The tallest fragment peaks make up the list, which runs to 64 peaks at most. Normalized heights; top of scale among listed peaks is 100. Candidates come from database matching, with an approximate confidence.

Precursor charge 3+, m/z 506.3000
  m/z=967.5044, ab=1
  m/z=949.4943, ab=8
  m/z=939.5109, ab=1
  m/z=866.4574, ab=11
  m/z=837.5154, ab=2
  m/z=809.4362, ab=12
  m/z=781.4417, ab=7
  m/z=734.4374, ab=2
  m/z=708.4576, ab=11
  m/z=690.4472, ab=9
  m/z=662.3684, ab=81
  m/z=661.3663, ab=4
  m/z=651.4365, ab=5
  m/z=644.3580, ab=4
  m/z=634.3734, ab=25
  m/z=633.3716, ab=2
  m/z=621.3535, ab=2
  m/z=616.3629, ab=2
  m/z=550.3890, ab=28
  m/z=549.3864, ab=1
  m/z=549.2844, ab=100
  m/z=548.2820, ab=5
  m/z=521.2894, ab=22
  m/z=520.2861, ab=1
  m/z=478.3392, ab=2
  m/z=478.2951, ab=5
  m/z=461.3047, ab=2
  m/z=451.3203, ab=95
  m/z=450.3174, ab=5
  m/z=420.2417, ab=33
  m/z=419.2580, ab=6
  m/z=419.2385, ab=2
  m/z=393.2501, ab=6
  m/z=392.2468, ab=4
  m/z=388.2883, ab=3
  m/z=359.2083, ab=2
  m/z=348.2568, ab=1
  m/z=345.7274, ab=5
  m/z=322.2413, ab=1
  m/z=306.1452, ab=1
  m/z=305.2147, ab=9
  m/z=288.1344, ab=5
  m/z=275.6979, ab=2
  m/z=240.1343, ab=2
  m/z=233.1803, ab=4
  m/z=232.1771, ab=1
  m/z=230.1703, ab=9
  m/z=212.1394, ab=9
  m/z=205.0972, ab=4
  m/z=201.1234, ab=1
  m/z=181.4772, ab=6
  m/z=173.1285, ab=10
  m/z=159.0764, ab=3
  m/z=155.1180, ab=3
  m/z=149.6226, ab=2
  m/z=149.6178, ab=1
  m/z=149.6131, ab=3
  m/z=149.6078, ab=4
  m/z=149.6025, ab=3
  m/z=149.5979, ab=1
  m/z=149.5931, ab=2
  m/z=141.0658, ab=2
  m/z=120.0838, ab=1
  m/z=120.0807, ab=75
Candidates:
#1 (tmtpro)-DELFGTVK(tmtpro), 99%
Formula: C57[13C]14H115N11[15N]4O20
Bonds covered: 7 of 7
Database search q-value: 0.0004
Measured neutral mass: 1515.878 Da
Stretches of unproven order: none
Matched peaks:
b2	549.2844
y1	451.3203
b3	662.3684
imm. F	120.0807
b1	420.2417
y2	550.3890
a3	634.3734
a2	521.2894
b4	809.4362
b5	866.4574
y4	708.4576
internal TV-CO	173.1285
y4-H2O	690.4472
whole tag	305.2147
b6-H2O	949.4943
a4	781.4417
y5-H2O²⁺	419.2580
internal FGT-H2O	288.1344
y3	651.4365
y4-H2O²⁺	345.7274
a1	392.2468
b3-H2O	644.3580
internal FG	205.0972
internal GT	159.0764
y5-H2O	837.5154
y2²⁺	275.6979
internal GT-H2O	141.0658
b6	967.5044
internal FGT	306.1452
internal TV	201.1234
a6	939.5109

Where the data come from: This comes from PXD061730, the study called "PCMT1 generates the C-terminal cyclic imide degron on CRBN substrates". Species listed for the study: Homo sapiens and Mus musculus. The sample: run type: fraction series; material: hippocampus; tmt channels: wild type and Crbn knockout mice (4 each); fraction: 7. The protein sample was treated with trypsin for digestion. Run on Orbitrap Eclipse, fragmented with HCD.